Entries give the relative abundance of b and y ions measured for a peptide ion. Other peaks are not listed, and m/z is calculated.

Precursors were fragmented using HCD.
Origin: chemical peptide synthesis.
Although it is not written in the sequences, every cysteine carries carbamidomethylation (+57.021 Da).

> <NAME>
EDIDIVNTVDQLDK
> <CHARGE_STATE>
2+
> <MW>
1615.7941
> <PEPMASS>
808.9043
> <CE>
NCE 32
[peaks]
147.11	5% y1
245.08	47% b2
262.14	12% y2
358.16	14% b3
375.22	11% y3
473.19	62% b4
503.28	21% y4
586.27	15% b5
618.31	35% y5
685.34	3% b6
717.38	18% y6
818.43	25% y7
900.43	1% b8
932.47	82% y8
1031.54	100% y9
1144.62	22% y10
1259.65	32% y11
1372.73	3% y12

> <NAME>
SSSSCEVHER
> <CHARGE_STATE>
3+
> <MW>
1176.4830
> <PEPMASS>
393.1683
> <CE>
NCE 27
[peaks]
175.07	62% b2
175.12	37% y1
221.11	8% y3 2+
270.65	10% y4 2+
304.16	31% y2
335.17	2% y5 2+
415.18	69% y6 2+
441.22	77% y3
458.70	88% y7 2+
502.22	100% y8 2+
540.29	55% y4
545.73	30% y9 2+
669.33	56% y5
829.36	43% y6
916.39	12% y7

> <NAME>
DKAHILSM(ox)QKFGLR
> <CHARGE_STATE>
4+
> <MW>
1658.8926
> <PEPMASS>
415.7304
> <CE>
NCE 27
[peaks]
175.12	17% y1
226.62	19% b4 2+
246.65	10% y4 2+
283.16	10% b5 2+
288.20	6% y2
310.70	2% y5 2+
315.17	2% b3
339.70	8% b6 2+
345.22	44% y3
365.87	2% y9 3+
383.22	17% b7 2+
403.57	4% y10 3+
439.23	2% b11 3+
448.24	15% y7 2+
449.25	10% y11 3+
452.23	100% b4
456.73	4% b8 2+
472.93	38% y12 3+
491.76	96% y8 2+
492.29	88% y4
515.63	12% y13 3+
520.76	2% b9 2+
548.30	94% y9 2+
565.31	21% b5
604.84	23% y10 2+
620.39	15% y5
673.37	4% y11 2+
678.39	2% b6
748.45	8% y6

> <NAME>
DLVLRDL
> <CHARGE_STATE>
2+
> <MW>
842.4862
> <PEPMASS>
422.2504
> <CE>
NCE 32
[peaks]
132.10	2% y1
229.12	25% b2
308.19	2% y5 2+
328.19	1% b3
403.23	22% y3
516.31	69% y4
597.37	1% b5
615.38	100% y5
712.40	1% b6

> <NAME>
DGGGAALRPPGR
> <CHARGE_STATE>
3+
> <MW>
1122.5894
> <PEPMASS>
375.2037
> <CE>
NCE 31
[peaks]
173.06	24% b2
175.12	52% y1
213.63	5% y4 2+
232.14	2% y2
291.68	10% y5 2+
329.19	9% y3
348.22	36% y6 2+
383.74	100% y7 2+
419.26	43% y8 2+
426.25	68% y4
447.77	64% y9 2+
476.28	97% y10 2+
504.79	43% y11 2+

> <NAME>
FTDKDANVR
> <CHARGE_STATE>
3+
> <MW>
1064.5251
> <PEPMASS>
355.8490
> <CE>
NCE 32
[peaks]
175.12	21% y1
249.12	2% b2
274.19	11% y2
351.70	15% y6 2+
388.23	12% y3
409.21	8% y7 2+
459.27	56% y4
459.74	4% y8 2+
574.29	100% y5
702.39	23% y6
817.42	7% y7

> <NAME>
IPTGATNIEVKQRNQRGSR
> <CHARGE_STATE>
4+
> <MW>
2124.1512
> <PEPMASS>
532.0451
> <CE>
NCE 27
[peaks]
211.14	8% b2
312.19	1% b3
410.24	4% y10 3+
528.96	2% y13 3+
562.64	7% y14 3+
586.32	6% y15 3+
605.33	52% y16 3+
639.01	100% y17 3+
671.36	60% y18 3+
907.49	2% y16 2+
958.01	1% y17 2+